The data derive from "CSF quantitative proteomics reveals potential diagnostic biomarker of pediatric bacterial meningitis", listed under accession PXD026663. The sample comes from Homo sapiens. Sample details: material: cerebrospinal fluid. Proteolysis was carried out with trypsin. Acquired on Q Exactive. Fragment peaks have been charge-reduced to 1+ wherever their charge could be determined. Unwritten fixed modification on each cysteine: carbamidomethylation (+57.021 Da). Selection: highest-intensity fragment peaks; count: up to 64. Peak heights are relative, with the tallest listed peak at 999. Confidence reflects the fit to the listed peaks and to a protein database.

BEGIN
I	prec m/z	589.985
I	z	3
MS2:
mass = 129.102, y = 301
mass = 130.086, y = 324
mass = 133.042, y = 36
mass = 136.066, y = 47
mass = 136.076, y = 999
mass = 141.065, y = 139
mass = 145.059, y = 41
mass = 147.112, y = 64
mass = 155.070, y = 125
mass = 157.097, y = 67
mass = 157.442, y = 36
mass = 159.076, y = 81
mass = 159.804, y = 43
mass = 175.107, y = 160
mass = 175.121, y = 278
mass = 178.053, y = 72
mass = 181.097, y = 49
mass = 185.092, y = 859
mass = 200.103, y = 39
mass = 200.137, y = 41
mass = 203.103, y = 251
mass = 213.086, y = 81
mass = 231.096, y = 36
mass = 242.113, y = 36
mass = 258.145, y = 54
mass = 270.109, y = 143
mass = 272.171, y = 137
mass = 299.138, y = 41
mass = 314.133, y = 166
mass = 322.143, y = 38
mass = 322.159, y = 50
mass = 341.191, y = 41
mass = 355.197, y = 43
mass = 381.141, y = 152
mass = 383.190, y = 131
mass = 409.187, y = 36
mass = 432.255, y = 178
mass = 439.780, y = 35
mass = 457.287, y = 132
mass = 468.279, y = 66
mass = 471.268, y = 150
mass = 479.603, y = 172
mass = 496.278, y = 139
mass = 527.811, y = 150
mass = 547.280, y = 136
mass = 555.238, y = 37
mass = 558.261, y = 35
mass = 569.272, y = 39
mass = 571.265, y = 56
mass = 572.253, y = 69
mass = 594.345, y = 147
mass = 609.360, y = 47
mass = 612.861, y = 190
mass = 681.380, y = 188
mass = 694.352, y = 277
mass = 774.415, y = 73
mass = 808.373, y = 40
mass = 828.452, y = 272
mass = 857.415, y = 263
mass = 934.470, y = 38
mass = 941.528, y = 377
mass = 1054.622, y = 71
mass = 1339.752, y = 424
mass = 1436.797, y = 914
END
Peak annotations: 175.121 (y(1)), 272.171 (y(2)), 457.287 (y(4)), 594.345 (y(5)), 681.380 (y(6)), 341.191 (y(6)++), 828.452 (y(7)), 941.528 (y(8)), 471.268 (y(8)++), 1054.622 (y(9)), 527.811 (y(9)++), 612.861 (y(11)++), 1339.752 (y(12)), 1436.797 (y(13)), 479.603 (y(13)+++), 203.103 (b(2)), 774.415 (y(14)-H2O++), 185.092 (b(2)-H2O), 314.133 (b(3)-H2O), 175.107 (a(2)), 213.086 (int PN[Deamidated]), 231.096 (int TE), 270.109 (int PN[Deamidated]G), 383.190 (int PN[Deamidated]GL), 496.278 (int PN[Deamidated]GLI), 609.360 (int PN[Deamidated]GLIL)
Suggested sequence: TTEPN[Deamidated]GLILFSHGKPR (very high)
Cleavages seen: 12 of 15
Protein match: Neurexin-1 (NRXN1, Q9ULB1)
Species: Homo sapiens
Order not fixed by the main ion series: G6-L7, G13-K14